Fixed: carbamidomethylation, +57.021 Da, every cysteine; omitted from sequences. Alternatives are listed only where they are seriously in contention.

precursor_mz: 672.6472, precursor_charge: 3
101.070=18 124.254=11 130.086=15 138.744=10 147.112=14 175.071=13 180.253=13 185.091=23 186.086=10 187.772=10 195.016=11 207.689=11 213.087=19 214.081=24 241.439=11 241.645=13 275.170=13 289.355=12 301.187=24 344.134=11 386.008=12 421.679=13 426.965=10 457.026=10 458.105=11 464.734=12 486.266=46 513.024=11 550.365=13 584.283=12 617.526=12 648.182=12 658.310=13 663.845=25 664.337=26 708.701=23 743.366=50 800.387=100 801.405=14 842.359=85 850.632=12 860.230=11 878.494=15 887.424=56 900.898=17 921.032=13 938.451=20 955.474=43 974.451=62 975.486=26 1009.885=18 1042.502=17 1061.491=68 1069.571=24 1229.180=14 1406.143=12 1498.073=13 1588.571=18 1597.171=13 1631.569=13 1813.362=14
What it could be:
#1 DPSKN(deam)QGGGLSSSGAGEGQGPK	50%
#2 DPSKNQ(deam)GGGLSSSGAGEGQGPK	40%
The doubt is over which residue is modified.
Species: Homo sapiens
Annotation (first sequence): [(800.39, "y9"), (842.36, "b9"), (1061.49, "y12"), (974.45, "y11"), (887.42, "y10"), (743.37, "y8"), (486.27, "y5"), (301.19, "y3"), (185.09, "a2"), (213.09, "b2"), (101.07, "immonium Q"), (130.09, "y1-NH3"), (147.11, "y1"), (421.68, "b9 2+"), (175.07, "int SS"), (186.09, "int QG")]

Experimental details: Organism: Homo sapiens. The digesting enzyme was trypsin. The data were collected using HCD fragmentation.